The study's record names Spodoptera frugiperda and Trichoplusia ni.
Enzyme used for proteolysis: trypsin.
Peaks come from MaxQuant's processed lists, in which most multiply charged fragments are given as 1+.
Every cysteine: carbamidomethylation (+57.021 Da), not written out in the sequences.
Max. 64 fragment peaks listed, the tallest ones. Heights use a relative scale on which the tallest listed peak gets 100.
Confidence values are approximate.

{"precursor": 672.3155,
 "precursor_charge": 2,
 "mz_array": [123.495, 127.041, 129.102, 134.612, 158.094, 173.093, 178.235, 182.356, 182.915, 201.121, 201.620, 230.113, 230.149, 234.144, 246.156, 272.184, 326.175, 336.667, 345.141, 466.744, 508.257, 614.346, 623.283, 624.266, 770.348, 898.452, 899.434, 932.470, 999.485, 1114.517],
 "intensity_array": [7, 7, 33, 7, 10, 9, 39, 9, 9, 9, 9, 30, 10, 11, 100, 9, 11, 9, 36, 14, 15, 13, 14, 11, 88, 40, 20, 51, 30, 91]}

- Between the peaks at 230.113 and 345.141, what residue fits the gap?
  Gap of 115.028 observed, consistent with residue mass 115.027 for aspartate (D).

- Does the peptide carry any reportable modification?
  Nope.

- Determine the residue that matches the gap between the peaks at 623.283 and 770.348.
  Peak-to-peak difference 147.065; matches phenylalanine (F), residue mass 147.068.

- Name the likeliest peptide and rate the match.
  1. TQDTKFDFDAR (0.99)

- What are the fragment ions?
  246.156 y2
508.257 y4
623.283 y5
770.348 y6
898.452 y7
999.485 y8
1114.517 y9
230.113 b2
345.141 b3
158.094 y1-17
230.149 internal TK

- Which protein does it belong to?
  receptor protein-tyrosine kinase (LOC113508407, A0A7E5X470, Trichoplusia ni), residues 1269 to 1279.

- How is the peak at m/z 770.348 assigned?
  Ion: y6. m/z: 770.348. Corresponds to the last 6 residues (FDFDAR), charge 1+.